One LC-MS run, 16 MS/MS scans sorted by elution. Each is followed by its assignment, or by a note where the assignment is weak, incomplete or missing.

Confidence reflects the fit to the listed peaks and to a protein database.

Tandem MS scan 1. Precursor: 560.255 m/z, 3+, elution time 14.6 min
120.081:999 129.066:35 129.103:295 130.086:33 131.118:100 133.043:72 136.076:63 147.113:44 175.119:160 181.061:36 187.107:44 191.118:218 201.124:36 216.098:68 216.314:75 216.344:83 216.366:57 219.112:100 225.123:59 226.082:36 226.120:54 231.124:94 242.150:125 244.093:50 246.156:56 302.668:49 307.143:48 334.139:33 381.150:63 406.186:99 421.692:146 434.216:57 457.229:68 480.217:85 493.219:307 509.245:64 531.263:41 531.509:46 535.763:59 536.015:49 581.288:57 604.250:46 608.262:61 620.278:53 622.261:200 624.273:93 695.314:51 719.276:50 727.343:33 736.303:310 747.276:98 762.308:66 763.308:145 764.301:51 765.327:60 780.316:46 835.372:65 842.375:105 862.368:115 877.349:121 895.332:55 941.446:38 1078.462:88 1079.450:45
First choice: FADKHGADVNESC[Carbamidomethyl]AR with an M+2 precursor, confident
Formula: C68H105N23O25S | Monoisotopic mass: 1675.7373 Da | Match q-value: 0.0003 | Protein: Pre mRNA splicing factor SYF1 (EmuJ_000237200, A0A087W1U9) | Protein positions: 145-159
Peaks accounted for:
120.081: F immonium
736.303: y6
493.219: y4
191.118: a2
622.261: y5
175.119: y1
421.692: b8++
842.375: b8
219.112: b2
406.186: y3
1078.462: y10
133.043: C(cam) immonium
216.098: internal NE-CO
835.372: y7
381.150: internal HGAD
608.262: y11++
581.288: b5-H2O
246.156: y2
719.276: y6-NH3
244.093: internal NE
604.250: y5-H2O
941.446: b9
226.082: internal NE-H2O
129.066: internal GA
727.343: b7
334.139: b3

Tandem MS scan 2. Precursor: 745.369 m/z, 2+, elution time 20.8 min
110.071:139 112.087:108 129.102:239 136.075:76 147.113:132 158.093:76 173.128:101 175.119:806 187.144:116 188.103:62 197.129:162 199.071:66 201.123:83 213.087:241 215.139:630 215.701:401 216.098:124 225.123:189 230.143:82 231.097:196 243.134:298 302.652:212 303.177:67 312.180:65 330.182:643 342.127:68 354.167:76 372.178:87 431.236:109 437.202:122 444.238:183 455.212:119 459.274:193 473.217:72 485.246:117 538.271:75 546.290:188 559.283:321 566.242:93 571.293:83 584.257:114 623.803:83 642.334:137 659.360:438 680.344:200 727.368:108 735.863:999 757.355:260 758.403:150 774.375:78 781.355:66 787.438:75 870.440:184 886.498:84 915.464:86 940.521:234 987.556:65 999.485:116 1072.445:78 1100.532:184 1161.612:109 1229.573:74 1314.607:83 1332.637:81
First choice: ELETELDAEQRR with an M+1 precursor, confident
Formula: C60H101N19O25 | Monoisotopic mass: 1487.7216 Da | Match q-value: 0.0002 | Protein: Myosin heavy chain (EmuJ_000920900, A0A068YE18) | Protein positions: 1806-1817
Peaks accounted for:
735.863: prec-H2O++
175.119: y1
215.139: a2
659.360: y5
559.283: y9++
243.134: b2
757.355: y6-NH3
213.087: internal ET-H2O
680.344: y11++
231.097: internal ET
459.274: y3
225.123: b2-H2O
870.440: y7-NH3
1100.532: y9-NH3
444.238: y7++
642.334: y5-NH3
455.212: b4-H2O
485.246: internal AEQR
999.485: y8-NH3
584.257: b5-H2O
112.087: R-NH3 immonium
372.178: b3
623.803: y10++
1314.607: b11
571.293: y4-NH3
774.375: y6
158.093: y1-NH3
354.167: b3-H2O
1229.573: y10-NH3
473.217: b4

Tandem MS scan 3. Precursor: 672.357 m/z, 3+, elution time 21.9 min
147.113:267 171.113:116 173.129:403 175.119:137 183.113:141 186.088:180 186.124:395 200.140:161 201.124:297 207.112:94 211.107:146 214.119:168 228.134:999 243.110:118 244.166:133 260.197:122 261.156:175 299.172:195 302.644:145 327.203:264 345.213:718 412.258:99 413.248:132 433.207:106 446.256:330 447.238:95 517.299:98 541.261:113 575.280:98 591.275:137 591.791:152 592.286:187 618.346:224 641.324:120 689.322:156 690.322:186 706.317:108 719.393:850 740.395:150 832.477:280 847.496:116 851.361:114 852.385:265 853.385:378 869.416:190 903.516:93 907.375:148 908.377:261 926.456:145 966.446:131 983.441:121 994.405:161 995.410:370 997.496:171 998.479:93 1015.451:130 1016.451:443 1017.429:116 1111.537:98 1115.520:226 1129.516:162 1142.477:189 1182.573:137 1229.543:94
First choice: KAPETNVEGANAITTATPTK with an M+1 precursor, confident
Formula: C85H144N24O32 | Monoisotopic mass: 2013.0378 Da | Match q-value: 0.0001 | Protein: Microtubule associated protein 1S (EmuJ_000346700, A0A068XZZ3) | Protein positions: 467-486
Peaks accounted for:
719.393: y7
345.213: y3
832.477: y8
147.113: y1
327.203: y3-H2O
618.346: y6
299.172: internal NAI
997.496: b10
200.140: b2
591.791: b12++
740.395: b7
926.456: b9
183.113: b2-NH3
1182.573: b12
641.324: b6
243.110: internal GAN
541.261: internal PETNV
1111.537: b11
517.299: y5
903.516: y9

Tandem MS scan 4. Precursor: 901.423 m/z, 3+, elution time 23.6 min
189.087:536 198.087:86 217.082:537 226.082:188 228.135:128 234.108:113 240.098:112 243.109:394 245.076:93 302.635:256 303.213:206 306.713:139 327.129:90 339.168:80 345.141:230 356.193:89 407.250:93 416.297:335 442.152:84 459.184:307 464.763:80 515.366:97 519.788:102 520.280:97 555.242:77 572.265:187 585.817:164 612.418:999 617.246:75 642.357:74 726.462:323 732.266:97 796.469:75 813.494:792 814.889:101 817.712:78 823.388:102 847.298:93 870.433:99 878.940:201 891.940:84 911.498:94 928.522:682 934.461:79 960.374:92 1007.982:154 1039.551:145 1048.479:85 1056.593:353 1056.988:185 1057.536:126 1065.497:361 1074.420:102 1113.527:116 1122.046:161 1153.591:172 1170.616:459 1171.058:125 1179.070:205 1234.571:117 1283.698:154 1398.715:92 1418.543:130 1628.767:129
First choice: SEQNLDEEKDDDLNQDSNPVLKR with an M+1 precursor, confident
Formula: C109H177N33O47 | Monoisotopic mass: 2700.2475 Da | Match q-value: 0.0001 | Protein: dynamin GTPase (EmuJ_000105900, A0A087VYT3) | Protein positions: 628-650
Peaks accounted for:
612.418: y5
813.494: y7
928.522: y8
217.082: b2
189.087: a2
1170.616: y10
243.109: internal QN
1065.497: y18++
1056.593: y9
416.297: y3
726.462: y6
459.184: b4
345.141: b3
303.213: y2
1179.070: y20++
878.940: y15++
572.265: b5
1056.988: y18-NH3++
1153.591: y10-NH3
585.817: y10++
1122.046: y19++
1007.982: y17++
1283.698: y11
1039.551: y9-NH3
306.713: y5++
1418.543: b12
1628.767: y14
228.135: internal NL
1234.571: y21-NH3++
1113.527: y19-NH3++
519.788: y9-H2O++
814.889: y14++
870.433: y15-NH3++
515.366: y4
520.280: y9-NH3++
911.498: y8-NH3
245.076: internal DE
407.250: y7++
1398.715: y12
327.129: b3-H2O
356.193: internal QNL
442.152: b4-NH3
464.763: y8++
934.461: y16-H2O++
555.242: b5-NH3
796.469: y7-NH3
642.357: y11++

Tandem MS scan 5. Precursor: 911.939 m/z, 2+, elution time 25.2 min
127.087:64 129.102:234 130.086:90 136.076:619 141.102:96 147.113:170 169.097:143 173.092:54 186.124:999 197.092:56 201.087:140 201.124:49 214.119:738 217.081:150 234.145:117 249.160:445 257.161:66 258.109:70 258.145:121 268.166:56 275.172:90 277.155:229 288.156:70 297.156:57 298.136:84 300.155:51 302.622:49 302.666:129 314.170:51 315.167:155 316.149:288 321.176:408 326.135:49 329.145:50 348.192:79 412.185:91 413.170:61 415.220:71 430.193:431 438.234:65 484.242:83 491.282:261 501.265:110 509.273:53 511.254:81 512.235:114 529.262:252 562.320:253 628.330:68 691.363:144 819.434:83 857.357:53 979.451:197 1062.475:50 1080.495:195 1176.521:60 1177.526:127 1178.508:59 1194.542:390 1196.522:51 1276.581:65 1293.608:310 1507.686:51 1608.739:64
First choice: NVTDVVNTC[Carbamidomethyl]QEAGISSK with an M+1 precursor, confident
Formula: C73H124N22O30S | Monoisotopic mass: 1820.8574 Da | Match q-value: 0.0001 | Protein: RNA-splicing ligase RtcB homolog (EmuJ_001000200, A0A068YG30) | Protein positions: 477-493
Peaks accounted for:
186.124: a2
214.119: b2
430.193: b4
321.176: y3
1194.542: y11
1293.608: y12
316.149: internal VTD
491.282: y5
562.320: y6
529.262: b5
129.102: y1-H2O
979.451: y9
1080.495: y10
147.113: y1
315.167: b3
217.081: internal TD
691.363: y7
201.087: internal EA
1177.526: y11-H2O M+1
258.145: internal GIS
234.145: y2
512.235: b5-NH3
501.265: a5
412.185: b4-H2O
130.086: y1-NH3
511.254: b5-H2O
415.220: internal VTDV
258.109: internal QE
288.156: internal ISS
628.330: b6
1276.581: y12-NH3
1608.739: y15
413.170: b4-NH3
1176.521: y11-H2O
297.156: b3-H2O
197.092: b2-NH3
173.092: internal EA-CO
314.170: internal DVV
329.145: internal QEA
201.124: internal VT

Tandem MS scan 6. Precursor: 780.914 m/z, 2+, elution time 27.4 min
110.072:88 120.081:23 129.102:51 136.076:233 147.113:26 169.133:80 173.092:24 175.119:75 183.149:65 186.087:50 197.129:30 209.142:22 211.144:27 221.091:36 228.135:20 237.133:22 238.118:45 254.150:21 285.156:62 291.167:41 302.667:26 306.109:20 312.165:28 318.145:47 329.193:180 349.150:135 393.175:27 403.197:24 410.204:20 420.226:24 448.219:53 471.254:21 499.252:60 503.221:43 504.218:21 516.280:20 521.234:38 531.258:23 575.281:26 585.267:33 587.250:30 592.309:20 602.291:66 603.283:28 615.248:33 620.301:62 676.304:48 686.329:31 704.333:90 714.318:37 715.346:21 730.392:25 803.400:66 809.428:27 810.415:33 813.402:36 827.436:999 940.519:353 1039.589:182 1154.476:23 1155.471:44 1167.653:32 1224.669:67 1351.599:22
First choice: ATYGQVIPSTNVPGR with an M+1 precursor, confident
Formula: C68H110N20O22 | Monoisotopic mass: 1558.8104 Da | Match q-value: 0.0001 | Protein: Succinate-semialdehyde dehydrogenase, mitochondrial (EmuJ_000329900, A0A068XTC5) | Protein positions: 143-157
Peaks accounted for:
827.436: y8
940.519: y9
136.076: Y immonium
1039.589: y10
329.193: y3
349.150: internal YGQ
169.133: internal VP-CO
175.119: y1
1224.669: y12
602.291: b6-H2O
183.149: internal IP-CO
620.301: b6
285.156: internal GQV
499.252: internal PSTNV
448.219: internal YGQV
186.087: internal GQ
318.145: b3-H2O
503.221: b5-H2O
521.234: b5
221.091: internal YG
810.415: y8-NH3
1167.653: y11
197.129: internal VP
312.165: y3-NH3
211.144: internal IP
393.175: b4
809.428: y8-H2O
173.092: b2
254.150: internal VPG
228.135: internal QV
592.309: a6

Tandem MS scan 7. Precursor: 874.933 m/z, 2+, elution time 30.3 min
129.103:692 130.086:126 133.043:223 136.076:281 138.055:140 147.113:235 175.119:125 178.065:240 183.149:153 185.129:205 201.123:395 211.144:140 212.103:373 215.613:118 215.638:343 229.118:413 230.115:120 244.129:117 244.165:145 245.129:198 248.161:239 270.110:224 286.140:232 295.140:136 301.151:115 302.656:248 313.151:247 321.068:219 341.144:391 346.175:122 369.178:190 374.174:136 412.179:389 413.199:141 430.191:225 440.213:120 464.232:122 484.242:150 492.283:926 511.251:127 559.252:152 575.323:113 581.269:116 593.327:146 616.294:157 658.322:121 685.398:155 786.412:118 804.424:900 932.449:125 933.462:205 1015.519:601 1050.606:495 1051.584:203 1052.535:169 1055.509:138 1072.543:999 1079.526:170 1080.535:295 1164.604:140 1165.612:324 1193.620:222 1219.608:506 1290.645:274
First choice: VEGTAAFGPNPNTPFTK with an M+1 precursor, fairly confident
Formula: C79H118N20O25 | Monoisotopic mass: 1746.8577 Da | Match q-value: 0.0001 | Protein: Mannose 1 phosphate guanyltransferase (EmuJ_001085800, A0A068YIL5) | Protein positions: 385-401
Peaks accounted for:
1072.543: y10
492.283: y4
804.424: y7
129.103: y1-H2O
1015.519: y9
1219.608: y11
229.118: b2
201.123: a2
212.103: internal PN
1290.645: y12
313.151: internal PNT
248.161: y2
147.113: y1
286.140: b3
245.129: internal PF
369.178: b4-H2O
593.327: y5
1055.509: y10-NH3
295.140: internal PNT-H2O
511.251: b6-H2O
130.086: y1-NH3
346.175: internal TPF
658.322: b7-H2O
230.115: internal GTA
440.213: b5-H2O
786.412: y7-H2O
244.129: internal TAA
301.151: internal GTAA
575.323: y5-H2O

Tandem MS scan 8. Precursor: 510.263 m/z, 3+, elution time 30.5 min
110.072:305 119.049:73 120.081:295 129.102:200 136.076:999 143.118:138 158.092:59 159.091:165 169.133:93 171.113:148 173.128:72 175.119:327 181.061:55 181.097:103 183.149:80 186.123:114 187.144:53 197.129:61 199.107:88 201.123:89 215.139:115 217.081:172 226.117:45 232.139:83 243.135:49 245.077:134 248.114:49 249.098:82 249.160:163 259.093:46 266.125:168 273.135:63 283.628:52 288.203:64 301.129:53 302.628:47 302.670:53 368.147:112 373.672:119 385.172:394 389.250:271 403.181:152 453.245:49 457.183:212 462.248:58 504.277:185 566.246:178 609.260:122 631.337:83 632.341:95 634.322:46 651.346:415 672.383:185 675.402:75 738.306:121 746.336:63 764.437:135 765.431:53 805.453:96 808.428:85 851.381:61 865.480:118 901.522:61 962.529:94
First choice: HQHYPTIFDTLR with an M+1 precursor, confident
Formula: C70H102N20O19 | Monoisotopic mass: 1526.7630 Da | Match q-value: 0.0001 | Protein: Ankyrin (A0A068Y9K1) | Protein positions: 790-801
Peaks accounted for:
136.076: Y immonium
651.346: y5
385.172: b3-H2O
175.119: y1
110.072: H immonium
120.081: F immonium
389.250: y3
504.277: y4
566.246: b4
217.081: internal DT
266.125: b2
403.181: b3
171.113: internal PT-CO
764.437: y6
373.672: b6-H2O++
865.480: y7
215.139: internal TI
186.123: y3-H2O++
181.097: internal PT-H2O
962.529: y8
199.107: internal PT
249.098: b2-NH3
288.203: y2
746.336: b6-H2O
273.135: internal HY-CO
197.129: internal TI-H2O
158.092: y1-NH3
187.144: internal TI-CO
301.129: internal HY
283.628: b4++
248.114: b2-H2O
634.322: y5-NH3

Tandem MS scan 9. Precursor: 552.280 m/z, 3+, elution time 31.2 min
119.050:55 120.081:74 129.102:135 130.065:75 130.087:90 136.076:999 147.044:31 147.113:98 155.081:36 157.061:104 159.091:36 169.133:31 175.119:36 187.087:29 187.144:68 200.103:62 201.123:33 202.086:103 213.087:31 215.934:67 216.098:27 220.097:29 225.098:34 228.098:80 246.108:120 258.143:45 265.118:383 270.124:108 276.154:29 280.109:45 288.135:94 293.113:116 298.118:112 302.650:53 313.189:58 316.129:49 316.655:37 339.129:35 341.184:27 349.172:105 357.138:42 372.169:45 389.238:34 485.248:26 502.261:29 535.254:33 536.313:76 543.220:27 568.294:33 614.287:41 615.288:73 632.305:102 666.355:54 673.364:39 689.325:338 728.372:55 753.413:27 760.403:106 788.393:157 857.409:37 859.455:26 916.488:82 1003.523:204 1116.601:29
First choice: YESGTISGVSHFLEK with an M+1 precursor, fairly confident
Formula: C74H112N18O25 | Monoisotopic mass: 1652.8046 Da | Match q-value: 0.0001 | Protein: Alpha-MPP (EmuJ_000058800, A0A087VXI4) | Protein positions: 82-96
Peaks accounted for:
136.076: Y immonium
265.118: a2
1003.523: y9
129.102: y1-H2O
246.108: internal SGT
293.113: b2
760.403: y6
147.113: y1
130.087: y1-NH3
916.488: y8
228.098: internal SGT-H2O
536.313: y4
120.081: F immonium
372.169: internal SHF
258.143: y2-H2O
673.364: y5
389.238: y3
225.098: internal SH
201.123: internal IS
1116.601: y10
276.154: y2
502.261: y9++
859.455: y7
485.248: internal SHFL

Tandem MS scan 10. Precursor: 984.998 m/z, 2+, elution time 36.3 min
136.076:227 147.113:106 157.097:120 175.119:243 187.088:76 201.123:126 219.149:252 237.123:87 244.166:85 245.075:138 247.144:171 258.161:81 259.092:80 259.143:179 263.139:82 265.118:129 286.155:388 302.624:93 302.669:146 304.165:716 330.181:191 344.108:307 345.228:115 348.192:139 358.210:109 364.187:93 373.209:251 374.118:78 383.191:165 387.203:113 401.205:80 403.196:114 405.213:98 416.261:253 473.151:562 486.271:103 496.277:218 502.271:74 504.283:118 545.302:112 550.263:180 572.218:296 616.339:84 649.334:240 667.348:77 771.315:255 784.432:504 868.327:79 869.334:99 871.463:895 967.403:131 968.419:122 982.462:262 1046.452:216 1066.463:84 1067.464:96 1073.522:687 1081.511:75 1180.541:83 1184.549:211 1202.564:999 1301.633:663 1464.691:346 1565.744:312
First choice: GVFVTYVESDSPAAEAGLR with an M+1 precursor, fairly confident
Formula: C87H134N22O30 | Monoisotopic mass: 1966.9636 Da | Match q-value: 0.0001 | Protein: Syndecan binding protein syntenin (EmuJ_000453900, A0A068Y2H8) | Protein positions: 126-144
Peaks accounted for:
1202.564: y12
871.463: y9
304.165: b3
1073.522: y11
1301.633: y13
784.432: y8
286.155: b3-H2O
1464.691: y14
1565.744: y15
416.261: y4
219.149: internal VF-CO
175.119: y1
649.334: b6-H2O
136.076: Y immonium
1184.549: b11
330.181: internal FVT-H2O
247.144: internal VF
348.192: internal FVT
265.118: internal TY
201.123: internal VT
157.097: b2
504.283: b5
345.228: y3
545.302: y5
486.271: b5-H2O
364.187: internal VTY
237.123: internal TY-CO
616.339: y6
263.139: internal YV
667.348: b6

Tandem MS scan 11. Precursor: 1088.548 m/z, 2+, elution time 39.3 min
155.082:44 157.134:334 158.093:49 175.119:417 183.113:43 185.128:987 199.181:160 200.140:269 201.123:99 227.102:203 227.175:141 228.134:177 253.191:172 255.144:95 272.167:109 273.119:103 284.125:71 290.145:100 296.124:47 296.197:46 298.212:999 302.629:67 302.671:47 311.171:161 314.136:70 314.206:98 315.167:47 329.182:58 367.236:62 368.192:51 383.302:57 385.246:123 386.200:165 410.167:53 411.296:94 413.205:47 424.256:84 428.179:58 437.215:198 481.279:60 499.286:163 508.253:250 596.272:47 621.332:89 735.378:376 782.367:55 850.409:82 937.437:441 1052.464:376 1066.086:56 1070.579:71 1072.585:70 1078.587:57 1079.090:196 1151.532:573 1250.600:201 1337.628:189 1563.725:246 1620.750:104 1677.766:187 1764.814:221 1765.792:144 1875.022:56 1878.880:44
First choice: AIIISGGPESVVDSDNLAFDR with an M+1 precursor, confident
Formula: C94H151N25O34 | Monoisotopic mass: 2174.0855 Da | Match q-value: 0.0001 | Protein: GMP synthase (glutamine-hydrolyzing) (EmuJ_001198000, A0A068XUU5) | Protein positions: 48-68
Peaks accounted for:
298.212: b3
185.128: b2
1151.532: y10
937.437: y8
175.119: y1
735.378: y6
1052.464: y9
157.134: a2
200.140: internal NL-CO
508.253: y4
1563.725: y14
1764.814: y17
227.102: internal PE
1250.600: y11
437.215: y3
1337.628: y12
1677.766: y16
228.134: internal NL
199.181: internal II-CO
227.175: internal II
1620.750: y15
273.119: y2-NH3
290.145: y2
201.123: internal IS
314.206: internal IIS
411.296: b4
621.332: y5
850.409: y7
284.125: internal GPE
314.136: internal PES
383.302: a4
782.367: y14++
158.093: y1-NH3
296.124: internal PES-H2O
315.167: internal ISGG
413.205: internal PESV
296.197: internal IIS-H2O
155.082: internal GP
183.113: internal IS-H2O

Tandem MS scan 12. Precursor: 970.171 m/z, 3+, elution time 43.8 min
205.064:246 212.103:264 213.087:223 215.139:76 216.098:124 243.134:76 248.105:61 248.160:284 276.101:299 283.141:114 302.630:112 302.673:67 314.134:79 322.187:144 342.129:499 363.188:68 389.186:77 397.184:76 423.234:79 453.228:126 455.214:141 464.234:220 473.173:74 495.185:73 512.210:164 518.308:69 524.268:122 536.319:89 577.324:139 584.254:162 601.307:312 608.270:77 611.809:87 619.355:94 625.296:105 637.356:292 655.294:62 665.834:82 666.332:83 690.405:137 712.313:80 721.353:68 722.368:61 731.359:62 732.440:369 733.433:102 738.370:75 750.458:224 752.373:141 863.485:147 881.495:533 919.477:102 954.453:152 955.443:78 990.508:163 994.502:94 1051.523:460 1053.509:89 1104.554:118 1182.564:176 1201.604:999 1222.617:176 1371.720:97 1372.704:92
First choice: ALHTLTLMPDEIEAGLPNANDLITDTK with an M+2 precursor, confident
Formula: C126H208N32O44S | Monoisotopic mass: 2905.4743 Da | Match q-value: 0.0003 | Protein: Tyrosine protein phosphatase non receptor type (EmuJ_000945550, A0A068YB25) | Protein positions: 503-529
Peaks accounted for:
1201.604: y11
881.495: b8
342.129: internal PDE
1051.523: b20++
732.440: b7-H2O
601.307: y11++
248.160: y2
212.103: internal PN
750.458: b7
213.087: internal PD
464.234: y4
1222.617: b11
512.210: internal PNAND
990.508: y9
584.254: internal PDEIE
863.485: b8-H2O
322.187: b3
455.214: internal PDEI
577.324: y5
690.405: y6
1104.554: y10
283.141: internal PNA
625.296: internal PNANDL
919.477: y8
1371.720: y13
619.355: b6-H2O
994.502: b19++
536.319: b5
611.809: b11++
423.234: b4
215.139: internal TL
397.184: internal PNAN
243.134: internal EI
473.173: internal MPDE
518.308: b5-H2O
363.188: y3
655.294: internal PDEIEA

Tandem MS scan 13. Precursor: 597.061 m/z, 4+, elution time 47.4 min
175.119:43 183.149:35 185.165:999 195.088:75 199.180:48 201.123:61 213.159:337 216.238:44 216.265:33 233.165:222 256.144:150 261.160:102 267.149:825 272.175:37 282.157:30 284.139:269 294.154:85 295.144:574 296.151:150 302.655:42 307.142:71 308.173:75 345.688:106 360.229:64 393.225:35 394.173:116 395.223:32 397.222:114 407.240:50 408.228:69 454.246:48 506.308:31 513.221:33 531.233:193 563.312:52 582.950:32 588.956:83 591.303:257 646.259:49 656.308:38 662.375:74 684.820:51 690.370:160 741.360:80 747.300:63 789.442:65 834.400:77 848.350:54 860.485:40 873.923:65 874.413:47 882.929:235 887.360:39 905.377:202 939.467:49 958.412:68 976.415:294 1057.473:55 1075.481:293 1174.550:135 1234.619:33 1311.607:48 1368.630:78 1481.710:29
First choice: VIFFLPWLGHVVAGTTDHSC[Carbamidomethyl]K with an M+1 precursor, confident
Formula: C112H166N28O28S | Monoisotopic mass: 2383.2147 Da | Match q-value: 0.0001 | Protein: Glycerol-3-phosphate dehydrogenase (EmuJ_000964600, A0A068YAX8) | Protein positions: 361-381
Peaks accounted for:
185.165: a2
267.149: internal FF-CO
295.144: internal FF
213.159: b2
976.415: y9
1075.481: y10
284.139: internal PW
591.303: internal PWLGH
882.929: y16++
233.165: internal IF-CO
905.377: y8
531.233: y4
690.370: internal PWLGHV
256.144: internal PW-CO
1174.550: y11
394.173: y3
397.222: internal LPW
261.160: internal IF
294.154: internal GHV
588.956: y16+++
741.360: y14++
1368.630: y13
834.400: y15++
308.173: internal LGH
195.088: internal GH
307.142: y2
408.228: internal IFF
958.412: y9-H2O
873.923: y16-H2O++
360.229: b3
747.300: y6
1057.473: y10-H2O
848.350: y7
684.820: y13++
407.240: internal LGHV
939.467: y17++
646.259: y5
454.246: internal PWLG
1311.607: y12
874.413: y16-NH3++
887.360: y8-H2O
656.308: y12++
393.225: internal GHVV
513.221: y4-H2O
1481.710: y14

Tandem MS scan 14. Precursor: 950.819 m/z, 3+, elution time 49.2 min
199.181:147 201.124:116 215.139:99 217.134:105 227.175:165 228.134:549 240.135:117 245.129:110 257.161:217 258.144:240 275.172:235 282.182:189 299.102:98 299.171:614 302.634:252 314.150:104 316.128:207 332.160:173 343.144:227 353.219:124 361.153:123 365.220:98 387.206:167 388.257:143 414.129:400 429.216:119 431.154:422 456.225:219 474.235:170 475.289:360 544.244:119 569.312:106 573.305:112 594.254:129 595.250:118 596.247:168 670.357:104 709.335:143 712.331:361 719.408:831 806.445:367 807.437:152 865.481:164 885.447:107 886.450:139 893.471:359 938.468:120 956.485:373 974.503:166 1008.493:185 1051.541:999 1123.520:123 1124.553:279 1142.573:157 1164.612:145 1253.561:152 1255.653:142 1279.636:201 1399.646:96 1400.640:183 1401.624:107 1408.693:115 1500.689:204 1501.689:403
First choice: LLC[Carbamidomethyl]SITGGTAPAIWEDITGSSPFSLQK with an M+1 precursor, confident
Formula: C127H201N31O41S | Monoisotopic mass: 2848.4317 Da | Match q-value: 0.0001 | Protein: Ankyrin (A0A068Y9K1) | Protein positions: 1239-1265
Peaks accounted for:
1051.541: y10
719.408: y6
431.154: internal WED
956.485: b10-H2O
806.445: y7
712.331: internal PAIWED
475.289: y4
893.471: y8
258.144: y2-NH3
275.172: y2
343.144: internal LC[Carbamidomethyl]S-H2O
456.225: b4-H2O
257.161: y2-H2O
316.128: internal WE
1279.636: y12
282.182: internal PAI
332.160: internal SPF
474.235: b4
387.206: b3
974.503: b10
227.175: b2
1142.573: b12
199.181: a2
1164.612: y11
388.257: y3
1255.653: b13
886.450: b9-H2O M+1
353.219: internal APAI
361.153: internal LC[Carbamidomethyl]S
938.468: y17++
429.216: internal IWE
240.135: internal APA
201.124: internal SI
1408.693: y13
573.305: internal PFSLQ
245.129: internal PF
885.447: b9-H2O
569.312: b5-H2O
217.134: internal PF-CO
314.150: internal SPF-H2O
670.357: b6-H2O
215.139: internal IT

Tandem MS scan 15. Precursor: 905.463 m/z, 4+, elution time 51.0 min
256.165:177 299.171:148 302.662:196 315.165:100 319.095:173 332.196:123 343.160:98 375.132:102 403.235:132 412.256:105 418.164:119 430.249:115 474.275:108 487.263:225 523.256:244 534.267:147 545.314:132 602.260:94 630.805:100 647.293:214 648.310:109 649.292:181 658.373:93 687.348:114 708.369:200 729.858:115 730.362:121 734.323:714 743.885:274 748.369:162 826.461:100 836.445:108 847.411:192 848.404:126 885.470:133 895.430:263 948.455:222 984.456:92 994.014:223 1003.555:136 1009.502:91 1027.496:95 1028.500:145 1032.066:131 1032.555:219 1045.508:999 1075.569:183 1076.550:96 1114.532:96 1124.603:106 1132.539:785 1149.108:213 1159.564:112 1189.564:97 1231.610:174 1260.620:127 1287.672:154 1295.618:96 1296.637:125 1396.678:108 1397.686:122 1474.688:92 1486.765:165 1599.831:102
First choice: LIISQLFHDGYQAIAINLMNEVSPTISC[Carbamidomethyl]GPSAR with an M+3 precursor, tentative; LIISQLFHDGYQAIAIN[Deamidated]LMNEVSPTISC[Carbamidomethyl]GPSAR with an M+2 precursor, doubtful
A deamidated peptide is hard to tell from a heavier isotope of the unmodified one.
Protein: Cleavage stimulation factor 50 kDa subunit (EmuJ_000392300, A0A068Y2T9) | Protein positions: 12-44
Peaks accounted for, taking the likeliest candidate:
1045.508: y10
1132.539: y11
734.323: y7
743.885: b13++
523.256: y10++
487.263: y5
948.455: y9
647.293: y6
708.369: b12++
847.411: y8
256.165: internal AIA
1231.610: y12
1486.765: b13
1287.672: b11
299.171: internal AIN
1028.500: y10-H2O M+1
1124.603: b10
412.256: internal IAIN
375.132: internal MNE
1599.831: b14
343.160: internal NEV
1114.532: y11-H2O
1027.496: y10-H2O
1474.688: y14

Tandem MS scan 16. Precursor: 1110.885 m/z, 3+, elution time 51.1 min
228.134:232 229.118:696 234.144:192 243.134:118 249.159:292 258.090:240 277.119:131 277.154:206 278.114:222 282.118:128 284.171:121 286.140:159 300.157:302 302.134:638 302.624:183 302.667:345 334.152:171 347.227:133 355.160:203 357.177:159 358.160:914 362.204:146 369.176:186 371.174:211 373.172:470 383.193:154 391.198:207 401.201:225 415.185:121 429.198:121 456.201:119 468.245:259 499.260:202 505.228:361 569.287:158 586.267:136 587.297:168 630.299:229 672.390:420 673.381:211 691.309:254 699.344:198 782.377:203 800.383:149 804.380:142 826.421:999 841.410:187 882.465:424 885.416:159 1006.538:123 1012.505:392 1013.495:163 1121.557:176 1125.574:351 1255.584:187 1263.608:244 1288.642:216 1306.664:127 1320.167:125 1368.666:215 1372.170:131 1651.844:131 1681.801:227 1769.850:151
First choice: DIEFWLGEVEASLASPDYGKDSASVDSLLSK with an M+2 precursor, fairly confident
Formula: C148H226N34O53 | Monoisotopic mass: 3327.6034 Da | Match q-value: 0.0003 | Protein: Spectrin alpha actinin (EmuJ_000151600, A0A087VZH0) | Protein positions: 1631-1661
Peaks accounted for:
358.160: b3
229.118: b2
505.228: b4
691.309: b5
1681.801: y16
401.201: internal EASL
1288.642: y13-H2O
234.144: y2
841.410: y16++
1121.557: y11
286.140: internal GEV
804.380: b6
347.227: y3
1306.664: y13
1006.538: y10
429.198: internal EVEA
Probably mixed in: SVDALTPC[Carbamidomethyl]LSQLTYEGLINELWPVMHGSAK [z=3] - b3 302.134, y4 362.204, b4 373.172, y5 499.260, b6 587.297, y6 630.299, y8 826.421, y9 1012.505, y12 1368.666, y15 1651.844

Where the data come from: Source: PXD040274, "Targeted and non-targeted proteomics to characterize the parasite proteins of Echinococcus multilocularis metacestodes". Sample organism: Echinococcus multilocularis. The sample: material: metacestode vesicle tissue; method: nanoLC C18, Q Exactive, data-dependent label-free. Proteolytic enzyme: trypsin. The data were collected using HCD fragmentation.